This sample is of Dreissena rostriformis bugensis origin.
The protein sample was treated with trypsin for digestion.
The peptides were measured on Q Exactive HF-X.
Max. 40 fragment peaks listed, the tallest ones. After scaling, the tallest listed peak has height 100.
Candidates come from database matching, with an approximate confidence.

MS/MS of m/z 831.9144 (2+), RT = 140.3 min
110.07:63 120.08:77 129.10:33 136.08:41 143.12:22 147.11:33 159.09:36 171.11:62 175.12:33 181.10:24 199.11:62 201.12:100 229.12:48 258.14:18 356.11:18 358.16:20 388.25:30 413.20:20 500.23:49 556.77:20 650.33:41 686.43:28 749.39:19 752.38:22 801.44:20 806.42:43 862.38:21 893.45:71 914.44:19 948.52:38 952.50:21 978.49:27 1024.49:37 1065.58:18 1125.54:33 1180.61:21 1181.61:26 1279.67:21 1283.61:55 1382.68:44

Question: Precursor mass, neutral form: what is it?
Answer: Evaluating 2 × (m/z − 1.00728) gives 1661.814 Da.

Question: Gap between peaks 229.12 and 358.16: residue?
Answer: The separation is 129.04, consistent with glutamate (E) at residue mass 129.04.

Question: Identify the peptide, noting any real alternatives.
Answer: DIEEDLFDGQILQK [confident]

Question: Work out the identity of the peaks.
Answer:
120.08  F immonium
129.10  y1-H2O
147.11  y1
201.12  a2
229.12  b2
258.14  y2-NH3
358.16  b3
388.25  y3
862.38  b7
948.52  y8